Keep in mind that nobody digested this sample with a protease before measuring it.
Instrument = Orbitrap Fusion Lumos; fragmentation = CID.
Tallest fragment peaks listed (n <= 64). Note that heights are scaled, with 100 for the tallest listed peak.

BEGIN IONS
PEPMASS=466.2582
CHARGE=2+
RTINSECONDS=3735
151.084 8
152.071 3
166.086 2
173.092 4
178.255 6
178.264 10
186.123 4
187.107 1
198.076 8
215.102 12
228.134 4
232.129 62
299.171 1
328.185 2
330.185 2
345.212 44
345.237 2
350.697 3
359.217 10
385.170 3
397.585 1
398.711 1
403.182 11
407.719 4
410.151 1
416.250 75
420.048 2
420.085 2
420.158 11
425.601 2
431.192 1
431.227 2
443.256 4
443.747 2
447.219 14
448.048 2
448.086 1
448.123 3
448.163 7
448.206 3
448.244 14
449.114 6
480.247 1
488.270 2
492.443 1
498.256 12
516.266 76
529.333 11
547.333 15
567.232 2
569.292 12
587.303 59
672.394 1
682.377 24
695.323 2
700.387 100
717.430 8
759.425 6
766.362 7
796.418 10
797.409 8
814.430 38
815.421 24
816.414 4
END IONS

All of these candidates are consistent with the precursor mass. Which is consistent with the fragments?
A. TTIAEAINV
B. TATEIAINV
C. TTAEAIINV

It is B, TATEIAINV. b and y ion matches: 7 for A, 11 for B and 7 for C.

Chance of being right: 99%
Peaks accounted for: 173.092 (b2), 215.102 (y2-NH3), 228.134 (internal IN), 232.129 (y2), 299.171 (internal AIN), 328.185 (y3-NH3), 345.212 (y3), 385.170 (b4-H2O), 403.182 (b4), 416.250 (y4), 488.270 (a5), 498.256 (b5-H2O), 516.266 (b5), 529.333 (y5), 569.292 (b6-H2O), 587.303 (b6), 672.394 (a7), 682.377 (b7-H2O), 700.387 (b7), 759.425 (y7), 796.418 (b8-H2O), 797.409 (b8-NH3), 814.430 (b8)